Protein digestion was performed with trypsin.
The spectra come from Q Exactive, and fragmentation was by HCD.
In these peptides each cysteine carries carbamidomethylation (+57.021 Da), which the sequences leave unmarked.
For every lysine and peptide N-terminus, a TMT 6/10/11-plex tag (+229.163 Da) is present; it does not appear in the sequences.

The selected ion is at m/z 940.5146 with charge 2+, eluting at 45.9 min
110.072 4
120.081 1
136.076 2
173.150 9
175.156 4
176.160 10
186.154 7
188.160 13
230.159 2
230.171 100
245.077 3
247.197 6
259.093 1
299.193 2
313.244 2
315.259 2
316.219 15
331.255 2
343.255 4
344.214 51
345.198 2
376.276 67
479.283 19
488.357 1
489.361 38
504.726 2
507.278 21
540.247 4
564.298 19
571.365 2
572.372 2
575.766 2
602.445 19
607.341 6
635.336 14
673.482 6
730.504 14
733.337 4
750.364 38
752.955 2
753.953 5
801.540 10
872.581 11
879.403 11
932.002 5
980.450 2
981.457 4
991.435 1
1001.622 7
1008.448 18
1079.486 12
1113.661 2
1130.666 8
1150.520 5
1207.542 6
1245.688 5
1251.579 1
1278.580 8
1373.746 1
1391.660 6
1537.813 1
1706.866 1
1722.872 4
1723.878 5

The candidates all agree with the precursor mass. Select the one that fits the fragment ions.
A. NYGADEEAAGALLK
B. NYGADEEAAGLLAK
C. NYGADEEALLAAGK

Candidate A: NYGADEEAAGALLK. Matched b and y ions per candidate: 23 for A, 19 for B and 15 for C.

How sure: very strong, 99%
Fragment ions: 136.076 imm(Y), 230.171 cleaved tag, 245.077 internal DE, 259.093 internal EE, 316.219 a_1, 344.214 b_1, 376.276 y_1, 479.283 a_2, 489.361 y_2, 507.278 b_2, 564.298 b_3, 602.445 y_3, 607.341 a_4, 635.336 b_4, 673.482 y_4, 730.504 y_5, 733.337 b_5-NH3, 750.364 b_5, 801.540 y_6, 872.581 y_7, 879.403 b_6, 932.002 precursor-NH3^2, 980.450 a_7, 1001.622 y_8, 1008.448 b_7, 1079.486 b_8, 1130.666 y_9, 1150.520 b_9, 1207.542 b_10, 1245.688 y_10, 1278.580 b_11, 1373.746 y_12, 1391.660 b_12